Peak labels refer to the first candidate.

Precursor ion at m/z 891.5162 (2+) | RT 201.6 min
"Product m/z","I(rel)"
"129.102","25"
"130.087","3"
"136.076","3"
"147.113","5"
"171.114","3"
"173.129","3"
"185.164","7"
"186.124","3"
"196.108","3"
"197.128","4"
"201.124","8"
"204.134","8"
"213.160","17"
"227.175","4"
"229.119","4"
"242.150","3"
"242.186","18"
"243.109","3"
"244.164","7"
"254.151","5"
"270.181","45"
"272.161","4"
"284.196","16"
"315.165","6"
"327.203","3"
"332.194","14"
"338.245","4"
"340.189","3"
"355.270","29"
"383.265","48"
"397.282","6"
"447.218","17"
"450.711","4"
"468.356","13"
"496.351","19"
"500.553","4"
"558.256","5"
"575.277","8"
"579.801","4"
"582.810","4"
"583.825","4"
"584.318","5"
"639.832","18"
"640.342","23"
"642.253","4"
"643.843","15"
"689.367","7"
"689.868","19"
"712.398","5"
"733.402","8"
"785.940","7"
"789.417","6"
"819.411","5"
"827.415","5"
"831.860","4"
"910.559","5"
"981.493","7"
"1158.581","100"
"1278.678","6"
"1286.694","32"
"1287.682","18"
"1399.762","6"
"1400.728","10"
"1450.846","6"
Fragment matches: y1 +K at 147.113, y2 +G at 204.134, y3 +Q at 332.194, y4 +D at 447.218, y5 +Q at 575.277, y7 +ML at 819.411, y10 +PLE at 1158.581, y10 2+ at 579.801, y11 +K at 1286.694, y11 2+ at 643.843, y12 +I at 1399.762, b2 +VL at 213.160, b3 +G at 270.181, b4 +L at 383.265, b5 +I at 496.351, b13 at 1450.846, y1-H2O at 129.102, y1-NH3 at 130.087, y2-H2O at 186.124, y3-NH3 at 315.165, y5-NH3 at 558.256, a2 at 185.164, a3 at 242.186, a4 at 355.270, a5 at 468.356, internal LG at 171.114, internal LI at 227.175, internal LQ at 242.150, internal LGL at 284.196, internal PLE at 340.189, internal LGLI at 397.282
ID: VLGLIKPLEMLQDQGK - 0.99
Formula: C80H140N20O23S | Monoisotopic mass: 1781.0121 Da | Precursor mass error: +3.2 ppm | Matched intensity: 69% | Order taken from the database: V1-L2, P7-E9, M10-L11

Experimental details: Biological source: Homo sapiens. Recorded for this sample: material: peripheral blood mononuclear cell nuclear extract; treatment: none (nuclear proteome); extract: nuclear extract, FASP digest; method: label-free, SAX fractionation; fraction: SAX pH 5. Proteins were digested with trypsin. Fragment ions were generated by HCD.